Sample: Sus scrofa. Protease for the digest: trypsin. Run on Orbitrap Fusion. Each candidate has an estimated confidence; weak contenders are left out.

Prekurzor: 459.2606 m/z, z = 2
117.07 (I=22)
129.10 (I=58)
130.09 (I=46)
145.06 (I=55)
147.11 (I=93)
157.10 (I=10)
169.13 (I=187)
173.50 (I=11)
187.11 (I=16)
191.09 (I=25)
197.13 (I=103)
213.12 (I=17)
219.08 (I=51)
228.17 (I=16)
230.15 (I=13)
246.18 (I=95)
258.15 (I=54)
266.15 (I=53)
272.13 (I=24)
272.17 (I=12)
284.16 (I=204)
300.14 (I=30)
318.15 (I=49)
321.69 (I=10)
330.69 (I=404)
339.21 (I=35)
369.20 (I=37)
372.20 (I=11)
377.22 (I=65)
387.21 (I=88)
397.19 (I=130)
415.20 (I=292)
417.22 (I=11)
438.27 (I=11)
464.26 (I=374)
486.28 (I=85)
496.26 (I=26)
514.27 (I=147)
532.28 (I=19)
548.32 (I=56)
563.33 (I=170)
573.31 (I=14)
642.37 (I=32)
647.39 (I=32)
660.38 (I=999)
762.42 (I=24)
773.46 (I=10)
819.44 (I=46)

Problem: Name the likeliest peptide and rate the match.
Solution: SGIPVSMVK
Estimated confidence: 99%

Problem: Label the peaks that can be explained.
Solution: y1 at 147.11 | y2 at 246.18 | y3 at 377.22 | y4 at 464.26 | y5 at 563.33 | y6 at 660.38 | y6²⁺ at 330.69 | y7 at 773.46 | b2 at 145.06 | b3 at 258.15 | y1-H2O at 129.10 | y1-NH3 at 130.09 | y2-H2O at 228.17 | y6-H2O at 642.37 | y6-H2O²⁺ at 321.69 | a2 at 117.07 | a3 at 230.15 | internal-PV-CO at 169.13 | internal-VS at 187.11 | internal-SM-CO at 191.09 | internal-PV at 197.13 | internal-SM at 219.08 | internal-PVS-H2O at 266.15 | internal-PVS at 284.16 | internal-VSM-H2O at 300.14 | internal-VSM at 318.15 | internal-PVSM at 415.20 | internal-VSMV at 417.22 | internal-PVSMV at 514.27

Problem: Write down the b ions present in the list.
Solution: b2 and b3.

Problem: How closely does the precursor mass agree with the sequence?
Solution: Calculated m/z 459.2599 implies an error of +1.6 ppm.

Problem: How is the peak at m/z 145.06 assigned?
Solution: The ion observed at m/z 145.06 is b2. It represents the first 2 residues (SG), charge 1+.